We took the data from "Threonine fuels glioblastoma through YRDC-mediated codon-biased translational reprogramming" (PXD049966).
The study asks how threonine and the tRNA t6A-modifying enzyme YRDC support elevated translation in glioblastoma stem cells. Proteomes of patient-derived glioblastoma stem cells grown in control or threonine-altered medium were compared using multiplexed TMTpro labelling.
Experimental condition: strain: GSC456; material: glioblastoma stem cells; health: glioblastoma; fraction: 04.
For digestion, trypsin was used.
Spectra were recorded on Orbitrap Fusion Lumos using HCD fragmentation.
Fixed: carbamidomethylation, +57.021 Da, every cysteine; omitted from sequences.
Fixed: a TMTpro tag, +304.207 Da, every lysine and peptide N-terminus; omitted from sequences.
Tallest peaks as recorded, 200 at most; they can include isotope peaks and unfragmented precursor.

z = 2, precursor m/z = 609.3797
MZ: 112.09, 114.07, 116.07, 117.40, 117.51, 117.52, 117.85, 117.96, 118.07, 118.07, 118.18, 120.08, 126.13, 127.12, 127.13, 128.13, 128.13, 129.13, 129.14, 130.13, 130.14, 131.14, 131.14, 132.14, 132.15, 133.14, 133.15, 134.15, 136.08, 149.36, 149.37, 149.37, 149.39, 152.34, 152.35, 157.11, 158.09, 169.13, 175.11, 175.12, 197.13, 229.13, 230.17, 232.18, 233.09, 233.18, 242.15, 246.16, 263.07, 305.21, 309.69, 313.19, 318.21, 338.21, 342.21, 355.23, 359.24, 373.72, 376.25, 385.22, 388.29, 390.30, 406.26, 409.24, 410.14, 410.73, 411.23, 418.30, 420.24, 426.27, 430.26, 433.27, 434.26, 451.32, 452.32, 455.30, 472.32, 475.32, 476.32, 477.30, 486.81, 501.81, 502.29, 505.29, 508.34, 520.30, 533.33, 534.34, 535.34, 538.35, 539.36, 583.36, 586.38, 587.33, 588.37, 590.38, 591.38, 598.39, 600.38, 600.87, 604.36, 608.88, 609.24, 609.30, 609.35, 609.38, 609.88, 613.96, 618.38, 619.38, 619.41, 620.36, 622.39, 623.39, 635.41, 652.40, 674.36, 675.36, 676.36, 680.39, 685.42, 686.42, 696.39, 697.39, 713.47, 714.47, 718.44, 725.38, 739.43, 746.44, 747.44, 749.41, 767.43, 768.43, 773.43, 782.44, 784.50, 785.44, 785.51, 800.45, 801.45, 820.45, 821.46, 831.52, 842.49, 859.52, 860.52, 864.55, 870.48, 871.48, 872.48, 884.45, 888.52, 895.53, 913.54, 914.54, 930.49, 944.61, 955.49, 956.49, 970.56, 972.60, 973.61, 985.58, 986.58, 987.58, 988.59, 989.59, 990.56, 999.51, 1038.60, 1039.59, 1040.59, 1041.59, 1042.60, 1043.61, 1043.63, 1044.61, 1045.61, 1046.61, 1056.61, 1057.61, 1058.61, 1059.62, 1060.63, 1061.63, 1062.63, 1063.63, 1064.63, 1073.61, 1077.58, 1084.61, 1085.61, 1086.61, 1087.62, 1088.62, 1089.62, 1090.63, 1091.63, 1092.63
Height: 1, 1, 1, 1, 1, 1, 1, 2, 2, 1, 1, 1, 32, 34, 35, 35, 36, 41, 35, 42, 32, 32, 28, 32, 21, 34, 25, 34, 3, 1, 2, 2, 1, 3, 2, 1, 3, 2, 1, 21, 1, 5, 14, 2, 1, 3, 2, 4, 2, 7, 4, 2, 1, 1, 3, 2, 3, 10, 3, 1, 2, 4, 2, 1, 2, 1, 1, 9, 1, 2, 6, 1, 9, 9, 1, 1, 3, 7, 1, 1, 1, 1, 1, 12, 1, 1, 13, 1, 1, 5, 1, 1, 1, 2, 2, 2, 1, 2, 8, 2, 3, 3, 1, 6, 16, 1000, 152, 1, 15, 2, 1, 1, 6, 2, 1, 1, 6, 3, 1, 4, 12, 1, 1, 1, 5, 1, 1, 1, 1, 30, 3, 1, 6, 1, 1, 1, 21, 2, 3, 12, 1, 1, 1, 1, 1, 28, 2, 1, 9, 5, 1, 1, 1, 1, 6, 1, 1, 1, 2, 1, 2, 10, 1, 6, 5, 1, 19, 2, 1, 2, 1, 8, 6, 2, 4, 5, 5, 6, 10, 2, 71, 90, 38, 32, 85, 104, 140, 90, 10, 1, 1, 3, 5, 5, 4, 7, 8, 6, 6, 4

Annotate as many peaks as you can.
175.12	y1 +R
246.16	y2 +A
359.24	y3 +I
472.32	y4 +L
600.38	y5 +Q
713.47	y6 +I
784.50	y7 +A
434.26	b1 +E
505.29	b2 +A
618.38	b3 +I
746.44	b4 +Q
859.52	b5 +L
972.60	b6 +I
1043.63	b7 +A
157.11	y1-H2O
158.09	y1-NH3
229.13	y2-NH3
342.21	y3-NH3
455.30	y4-NH3
583.36	y5-NH3
842.49	b5-NH3
406.26	a1
477.30	a2
590.38	a3
718.44	a4
831.52	a5
944.61	a6
600.87	prec-NH3²⁺
609.38	prec²⁺
112.09	R-NH3 immonium
305.21	cleaved tag
126.13	tag reporter
127.12	tag reporter
127.13	tag reporter
128.13	tag reporter
128.13	tag reporter
129.13	tag reporter
129.14	tag reporter
130.13	tag reporter
130.14	tag reporter
131.14	tag reporter
131.14	tag reporter
132.14	tag reporter
132.15	tag reporter
133.14	tag reporter
133.15	tag reporter
134.15	tag reporter
609.88	prec²⁺ 13C
619.38	b3 13C
714.47	y6 13C
747.44	b4 13C
785.51	y7 13C
860.52	b5 13C
973.61	b6 13C

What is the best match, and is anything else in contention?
{"EAIQLIAR": "99%"}

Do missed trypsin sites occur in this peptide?
No, none.

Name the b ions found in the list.
b1, b2, b3, b4, b5, b6 and b7.

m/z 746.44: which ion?
The peak at m/z 746.44 belongs to b4, i.e. the first 4 residues (EAIQ), charge 1+.

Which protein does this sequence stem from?
Phosphoglucomutase-1 (PGM1, P36871), residues 69 to 76.